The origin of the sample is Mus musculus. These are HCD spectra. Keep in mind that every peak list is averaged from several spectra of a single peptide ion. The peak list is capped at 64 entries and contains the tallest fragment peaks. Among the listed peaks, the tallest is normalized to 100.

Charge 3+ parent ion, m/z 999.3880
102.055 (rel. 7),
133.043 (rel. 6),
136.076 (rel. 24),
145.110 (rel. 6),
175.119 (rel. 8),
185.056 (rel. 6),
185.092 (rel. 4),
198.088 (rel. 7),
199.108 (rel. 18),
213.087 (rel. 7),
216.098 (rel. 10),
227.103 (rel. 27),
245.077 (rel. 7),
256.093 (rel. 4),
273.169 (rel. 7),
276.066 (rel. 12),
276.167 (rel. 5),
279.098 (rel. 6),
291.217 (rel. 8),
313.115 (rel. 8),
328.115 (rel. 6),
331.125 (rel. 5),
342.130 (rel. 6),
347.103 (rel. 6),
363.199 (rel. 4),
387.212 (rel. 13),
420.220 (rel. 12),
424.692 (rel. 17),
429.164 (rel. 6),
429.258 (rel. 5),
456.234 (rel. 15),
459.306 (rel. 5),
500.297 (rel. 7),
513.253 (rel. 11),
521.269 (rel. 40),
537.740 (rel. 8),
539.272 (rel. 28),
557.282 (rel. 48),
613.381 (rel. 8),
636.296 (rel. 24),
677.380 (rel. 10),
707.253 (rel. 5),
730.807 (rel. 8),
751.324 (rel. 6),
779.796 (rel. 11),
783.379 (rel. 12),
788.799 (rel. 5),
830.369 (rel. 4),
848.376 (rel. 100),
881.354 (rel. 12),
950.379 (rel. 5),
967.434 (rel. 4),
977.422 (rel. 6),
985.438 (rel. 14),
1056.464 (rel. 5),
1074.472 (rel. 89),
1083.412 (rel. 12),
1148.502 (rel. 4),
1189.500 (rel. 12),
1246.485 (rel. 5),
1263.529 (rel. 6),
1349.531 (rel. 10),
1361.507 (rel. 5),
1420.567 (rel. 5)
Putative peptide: [iTRAQ4plex]-QNS[Phospho]TPESDYDNTAC[Carbamidomethyl]DPEPDDTGSTR - leaning; or [iTRAQ4plex]-QNST[Phospho]PESDYDNTAC[Carbamidomethyl]DPEPDDTGSTR - doubtful
The fragments leave the site open.
Protein match: ARF GTPase-activating protein GIT2 (Git2, Q9JLQ2); Protein positions: 533-557; Taxon: Mus musculus
Matched peaks, assuming the first:
- 102.055: immonium E
- 133.043: immonium C(cam)
- 136.076: immonium Y
- 145.110: whole tag
- 175.119: y1
- 185.092: int(DP-CO)
- 198.088: int(NT-H2O)
- 199.108: int(TP)
- 213.087: int(DP)
- 216.098: int(NT)
- 227.103: int(PE)
- 273.169: b1
- 276.066: int(C[Carbamidomethyl]D)
- 276.167: y2
- 279.098: int(DY)
- 313.115: int(DNT-H2O)
- 328.115: int(PDD)
- 331.125: int(DNT)
- 342.130: int(DPE)
- 347.103: int(AC[Carbamidomethyl]D)
- 363.199: y3
- 387.212: b2
- 420.220: y4
- 424.692: y8++
- 429.164: int(PESD)
- 456.234: b3-H3PO4
- 521.269: y5
- 537.740: y10++
- 557.282: b4-H3PO4
- 636.296: y6
- 707.253: int(PESDYD)
- 751.324: y7
- 783.379: b6-H3PO4
- 830.369: y8-H2O
- 848.376: y8
- 881.354: b6
- 950.379: b7-H2O
- 977.422: y9
- 985.438: b8-H3PO4
- 1056.464: y10-H2O
- 1074.472: y10
- 1083.412: b8
- 1148.502: b9-H3PO4
- 1189.500: y11
- 1246.485: b9
- 1263.529: b10-H3PO4
- 1349.531: y12
- 1361.507: b10
- 1420.567: y13